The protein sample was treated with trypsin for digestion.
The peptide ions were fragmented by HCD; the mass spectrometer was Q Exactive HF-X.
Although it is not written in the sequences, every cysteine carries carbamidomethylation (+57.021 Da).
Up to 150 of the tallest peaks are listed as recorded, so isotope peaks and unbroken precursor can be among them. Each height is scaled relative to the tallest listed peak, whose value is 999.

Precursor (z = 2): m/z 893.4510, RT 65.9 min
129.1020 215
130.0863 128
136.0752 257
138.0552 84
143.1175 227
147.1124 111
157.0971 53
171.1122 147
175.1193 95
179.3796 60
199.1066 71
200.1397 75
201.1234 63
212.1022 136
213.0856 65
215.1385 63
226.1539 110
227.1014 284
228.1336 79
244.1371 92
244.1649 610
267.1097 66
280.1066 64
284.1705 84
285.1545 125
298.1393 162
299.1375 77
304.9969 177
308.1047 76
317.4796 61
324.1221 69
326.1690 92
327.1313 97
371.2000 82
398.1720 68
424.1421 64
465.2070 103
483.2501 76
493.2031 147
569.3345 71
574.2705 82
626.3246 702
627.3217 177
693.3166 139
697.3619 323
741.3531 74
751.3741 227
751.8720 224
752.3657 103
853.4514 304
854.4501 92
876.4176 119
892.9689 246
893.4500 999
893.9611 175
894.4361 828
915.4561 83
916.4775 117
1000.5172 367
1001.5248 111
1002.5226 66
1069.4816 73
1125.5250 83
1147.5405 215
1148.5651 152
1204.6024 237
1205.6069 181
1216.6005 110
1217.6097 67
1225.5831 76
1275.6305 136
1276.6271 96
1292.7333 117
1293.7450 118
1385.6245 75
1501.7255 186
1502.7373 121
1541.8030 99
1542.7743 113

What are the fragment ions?
129.1020: y1-18 | 130.0863: y1-17 | 143.1175: a2 | 147.1124: y1 | 171.1122: b2 | 228.1336: int. GVA | 284.1705: y2 | 285.1545: b3 | 298.1393: int. PEA | 371.2000: y3 | 626.3246: y6 | 697.3619: y7 | 751.3741: y15(2+) | 751.8720: y15(2+) isotope | 853.4514: y9 | 854.4501: y9 isotope | 893.4500: precursor(2+) | 1000.5172: y10 | 1001.5248: y10 isotope | 1002.5226: y10 2nd isotope | 1204.6024: y12 | 1205.6069: y12 isotope | 1275.6305: y13 | 1276.6271: y13 isotope | 1501.7255: y15 | 1502.7373: y15 isotope

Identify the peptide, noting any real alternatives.
GINPEAGFFGVAPGTSHK, confident

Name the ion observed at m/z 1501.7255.
That's y15 at m/z 1501.7255, in other words the last 15 residues (PEAGFFGVAPGTSHK), charge 1+.

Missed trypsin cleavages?
None present.